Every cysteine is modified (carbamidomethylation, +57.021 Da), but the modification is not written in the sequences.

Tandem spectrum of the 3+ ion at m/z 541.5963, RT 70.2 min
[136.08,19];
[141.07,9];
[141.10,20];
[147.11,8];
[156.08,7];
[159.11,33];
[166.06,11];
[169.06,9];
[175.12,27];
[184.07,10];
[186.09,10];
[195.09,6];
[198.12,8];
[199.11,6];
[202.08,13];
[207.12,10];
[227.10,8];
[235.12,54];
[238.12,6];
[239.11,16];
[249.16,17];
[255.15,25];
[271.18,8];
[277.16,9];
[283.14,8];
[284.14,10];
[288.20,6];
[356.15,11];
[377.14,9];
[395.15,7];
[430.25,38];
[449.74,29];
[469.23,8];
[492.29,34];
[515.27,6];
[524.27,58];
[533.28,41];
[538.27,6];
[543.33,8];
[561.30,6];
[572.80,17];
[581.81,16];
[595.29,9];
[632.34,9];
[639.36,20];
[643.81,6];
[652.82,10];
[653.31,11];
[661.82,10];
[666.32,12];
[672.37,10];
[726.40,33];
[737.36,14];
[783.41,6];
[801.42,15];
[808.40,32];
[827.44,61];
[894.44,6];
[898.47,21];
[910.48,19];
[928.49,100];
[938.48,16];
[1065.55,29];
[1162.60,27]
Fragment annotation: 175.12: y1, 288.20: y2, 492.29: y4, 639.36: y5, 726.40: y6, 827.44: y7, 928.49: y8, 1065.55: y9, 533.28: y9^2, 1162.60: y10, 581.81: y10^2, 661.82: y11^2, 202.08: b3, 271.18: y2-NH3, 910.48: y8-H2O, 524.27: y9-H2O^2, 572.80: y10-H2O^2, 652.82: y11-H2O^2, 653.31: y11-NH3^2, 184.07: b3-H2O, 283.14: b4-H2O, 207.12: PH-CO internal, 235.12: PH internal, 239.11: HT internal, 395.15: CPH internal
Likeliest peptide: GGSVCPHTTSFGFIR
Confidence: 0.99
Mods: only the fixed ones
Theoretical neutral mass: 1621.7671 Da
Share of listed intensity explained: 56%
Organism: Fusobacterium nucleatum

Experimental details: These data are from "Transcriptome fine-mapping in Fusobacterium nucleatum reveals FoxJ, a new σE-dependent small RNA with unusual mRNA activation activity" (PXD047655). The sample comes from Fusobacterium nucleatum subsp. nucleatum ATCC 23726. The sample: strain: ATCC 23726; material: cells; genome: NZ_CP028109.1. Protein digestion was performed with trypsin. Spectra were recorded on Orbitrap Fusion using HCD fragmentation.